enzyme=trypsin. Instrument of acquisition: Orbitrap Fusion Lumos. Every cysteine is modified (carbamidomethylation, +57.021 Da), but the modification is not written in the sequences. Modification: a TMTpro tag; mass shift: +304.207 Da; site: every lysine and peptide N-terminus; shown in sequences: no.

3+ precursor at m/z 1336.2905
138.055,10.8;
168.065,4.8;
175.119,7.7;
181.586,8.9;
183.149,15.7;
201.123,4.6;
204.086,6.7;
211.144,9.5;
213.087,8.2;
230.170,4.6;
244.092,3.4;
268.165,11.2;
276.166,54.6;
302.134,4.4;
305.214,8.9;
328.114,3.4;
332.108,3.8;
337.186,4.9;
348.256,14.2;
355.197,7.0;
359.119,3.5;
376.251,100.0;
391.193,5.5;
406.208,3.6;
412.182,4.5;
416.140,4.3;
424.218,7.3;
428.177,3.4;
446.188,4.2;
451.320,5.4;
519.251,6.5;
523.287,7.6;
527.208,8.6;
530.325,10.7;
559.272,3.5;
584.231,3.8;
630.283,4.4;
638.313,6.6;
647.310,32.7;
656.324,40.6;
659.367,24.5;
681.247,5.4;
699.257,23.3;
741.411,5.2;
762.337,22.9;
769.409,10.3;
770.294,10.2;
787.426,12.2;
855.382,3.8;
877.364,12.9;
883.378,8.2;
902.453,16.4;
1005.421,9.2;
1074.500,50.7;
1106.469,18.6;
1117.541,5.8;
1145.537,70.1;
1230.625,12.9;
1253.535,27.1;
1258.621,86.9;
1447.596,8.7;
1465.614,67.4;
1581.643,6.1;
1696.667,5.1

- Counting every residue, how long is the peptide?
  Residue count: 35.

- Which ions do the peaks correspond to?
  175.119 = y1 | 183.149 = int. LP-CO | 211.144 = int. LP | 213.087 = int. DP | 244.092 = int. QD | 268.165 = int. PLG | 276.166 = y2 | 302.134 = int. SVD | 305.214 = intact tag | 328.114 = int. DDP | 332.108 = int. TDD | 348.256 = a1 | 355.197 = int. PLGS | 359.119 = int. QDD | 376.251 = b1 | 391.193 = y3 | 412.182 = int. PGEQ | 416.140 = int. QDGD | 519.251 = y4 | 527.208 = int. PGEQD | 530.325 = b3 | 584.231 = int. PGEQDG | 630.283 = y5-NH3 | 647.310 = y5 | 659.367 = b4 | 762.337 = y6 | 769.409 = b5-H2O | 787.426 = b5 | 877.364 = y7 | 902.453 = b6 | 1005.421 = y8 | 1074.500 = b8 | 1106.469 = y9 | 1117.541 = a9 | 1145.537 = b9 | 1230.625 = a10 | 1253.535 = y10 | 1258.621 = b10 | 1447.596 = y12-H2O | 1465.614 = y12

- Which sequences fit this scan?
  APGEQDGDALPLGSSVDILATDDPDFTQDDQQDTR [99%]

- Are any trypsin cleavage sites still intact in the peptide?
  No missed sites.